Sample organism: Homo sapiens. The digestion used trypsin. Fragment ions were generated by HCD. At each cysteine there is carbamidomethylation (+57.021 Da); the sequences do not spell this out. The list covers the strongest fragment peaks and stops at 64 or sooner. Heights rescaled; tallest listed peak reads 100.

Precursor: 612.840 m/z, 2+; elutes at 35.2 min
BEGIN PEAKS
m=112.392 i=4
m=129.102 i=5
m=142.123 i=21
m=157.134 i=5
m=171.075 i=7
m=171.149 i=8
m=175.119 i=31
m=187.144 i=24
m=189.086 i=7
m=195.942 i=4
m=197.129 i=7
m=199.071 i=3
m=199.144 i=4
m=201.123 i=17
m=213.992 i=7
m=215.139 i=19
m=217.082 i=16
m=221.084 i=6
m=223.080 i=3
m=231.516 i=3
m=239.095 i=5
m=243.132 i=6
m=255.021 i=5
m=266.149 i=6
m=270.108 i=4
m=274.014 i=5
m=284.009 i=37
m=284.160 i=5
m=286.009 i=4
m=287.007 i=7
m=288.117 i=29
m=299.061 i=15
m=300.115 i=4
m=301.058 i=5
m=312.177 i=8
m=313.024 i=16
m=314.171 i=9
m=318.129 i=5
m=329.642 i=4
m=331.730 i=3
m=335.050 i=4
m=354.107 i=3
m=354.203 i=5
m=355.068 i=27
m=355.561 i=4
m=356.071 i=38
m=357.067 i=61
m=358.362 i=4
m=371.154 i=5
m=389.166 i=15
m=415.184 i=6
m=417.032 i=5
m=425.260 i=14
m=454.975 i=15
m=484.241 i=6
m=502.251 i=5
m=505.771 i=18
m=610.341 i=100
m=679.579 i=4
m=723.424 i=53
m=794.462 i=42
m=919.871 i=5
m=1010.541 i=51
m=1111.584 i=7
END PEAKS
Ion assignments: 175.119: y1 +R, 312.177: y2 +H, 425.260: y3 +L, 610.341: y5 +GQ, 723.424: y6 +I, 794.462: y7 +A, 1010.541: y9 +SE, 505.771: y9++, 1111.584: y10 +T, 215.139: b2 +IT, 502.251: b5 +SEA, 197.129: b2-H2O, 284.160: b3-H2O, 484.241: b5-H2O, 187.144: a2, 171.075: int(TS-H2O), 189.086: int(TS), 199.071: int(SE-H2O), 217.082: int(SE), 270.108: int(SEA-H2O), 288.117: int(SEA), 314.171: int(EAI), 318.129: int(TSE), 389.166: int(TSEA)
Putative IDs: {"ITSEAIGQLHR": 0.99}
PTMs: none; Molecular formula: C52H89N17O17; Monoisotopic mass: 1223.6622 Da; Protein: Transcription termination factor 2 (TTF2, Q9UNY4); Residues: 538-548; Species: Homo sapiens; Neutral mass: 1223.665 Da